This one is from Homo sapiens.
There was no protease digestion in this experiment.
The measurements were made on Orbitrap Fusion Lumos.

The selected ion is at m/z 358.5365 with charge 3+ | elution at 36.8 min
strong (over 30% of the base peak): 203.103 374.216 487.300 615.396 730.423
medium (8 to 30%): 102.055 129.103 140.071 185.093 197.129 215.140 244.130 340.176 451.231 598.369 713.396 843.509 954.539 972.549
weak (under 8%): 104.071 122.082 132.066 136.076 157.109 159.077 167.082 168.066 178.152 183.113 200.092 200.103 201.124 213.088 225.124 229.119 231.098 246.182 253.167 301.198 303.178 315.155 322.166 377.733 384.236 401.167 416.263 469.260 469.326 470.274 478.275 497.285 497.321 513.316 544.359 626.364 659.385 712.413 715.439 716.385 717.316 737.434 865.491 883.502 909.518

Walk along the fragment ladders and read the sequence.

Precursor (3+) at m/z 358.5365: neutral mass 1072.588 Da.

y ladder as read from the C-terminus, with water plus a proton (19.018) as the base:
y ion 374.216: +355.198 = residues left unassigned
y ion 487.300: +113.084 = L/I
y ion 615.396: +128.096 = K
y ion 730.423: +115.027 = D
y ion 843.509: +113.086 = L/I
y ion 972.549: +129.040 = E
End of the y ladder to MH+: 101.05 = T

The steps fix TELDKL[355.198 Da], where a mass stands for residues that they leave open. Each L may be isoleucine.

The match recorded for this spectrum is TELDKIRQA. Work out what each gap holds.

- RQA: calculated 355.197, observed 355.198
The peptide's calculated mass is 1072.588 Da.

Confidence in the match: 99%
What each peak is: E immonium = 102.055; y2-H2O = 200.103; int(LD-CO) = 201.124; a2 = 203.103; b2-H2O = 213.088; int(LD) = 229.119; b2 = 231.098; int(DK) = 244.130; y3 = 374.216; y4-NH3 = 470.274; y4 = 487.300; int(DKIR) = 513.316; y5-NH3 = 598.369; y5 = 615.396; y6-H2O = 712.413; y6-NH3 = 713.396; y6 = 730.423; y7 = 843.509; y8-H2O = 954.539; y8 = 972.549